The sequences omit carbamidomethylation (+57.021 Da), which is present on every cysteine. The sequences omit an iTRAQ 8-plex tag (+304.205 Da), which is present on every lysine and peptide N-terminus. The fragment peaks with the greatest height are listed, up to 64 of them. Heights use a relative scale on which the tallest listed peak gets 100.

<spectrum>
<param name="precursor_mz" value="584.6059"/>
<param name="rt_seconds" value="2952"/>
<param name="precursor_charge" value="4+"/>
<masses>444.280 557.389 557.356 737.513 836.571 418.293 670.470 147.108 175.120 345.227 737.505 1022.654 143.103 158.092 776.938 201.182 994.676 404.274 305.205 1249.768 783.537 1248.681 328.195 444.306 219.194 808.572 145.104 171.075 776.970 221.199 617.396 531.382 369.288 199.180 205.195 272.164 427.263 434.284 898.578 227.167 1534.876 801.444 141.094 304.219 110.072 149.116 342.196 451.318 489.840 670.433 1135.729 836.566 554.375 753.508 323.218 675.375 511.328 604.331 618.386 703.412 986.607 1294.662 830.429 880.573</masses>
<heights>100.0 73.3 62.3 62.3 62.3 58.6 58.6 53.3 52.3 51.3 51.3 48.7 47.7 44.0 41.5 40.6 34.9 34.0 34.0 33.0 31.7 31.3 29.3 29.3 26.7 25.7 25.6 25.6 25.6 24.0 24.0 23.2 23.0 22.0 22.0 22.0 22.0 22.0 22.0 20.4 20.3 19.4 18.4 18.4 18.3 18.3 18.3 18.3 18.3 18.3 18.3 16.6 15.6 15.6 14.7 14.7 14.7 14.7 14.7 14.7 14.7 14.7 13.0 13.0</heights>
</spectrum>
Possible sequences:
1) KVWINTSDIILVGLR (confidence 99%)
Elemental formula: C94[13C]14H183N27[15N]2O27 | Calculated monoisotopic mass: 2334.4249 Da | Mass error: -13.0 ppm | Matched intensity: 35% | Bond coverage: 10 of 14 | Protein's organism: Felis catus | Residues the ladder does not order: T6-S7, I10-V12, G13-L14
Assignments: 158.092 = y1-NH3, 175.120 = y1, 328.195 = y3-NH3, 345.227 = y3, 427.263 = y4-NH3, 670.470 = y6, 737.513 = b1, 776.938 = b8++, 783.537 = y7, 808.572 = a2, 836.571 = b2, 880.573 = y8-H2O, 898.578 = y8, 994.676 = a3, 1022.654 = b3, 1135.729 = b4, 1249.768 = b5, 1534.876 = b8-H2O

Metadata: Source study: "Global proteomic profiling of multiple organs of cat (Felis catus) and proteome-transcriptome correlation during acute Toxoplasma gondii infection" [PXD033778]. The sample comes from Felis catus. Protein digestion was performed with trypsin. Mass spectrometer: TripleTOF 5600.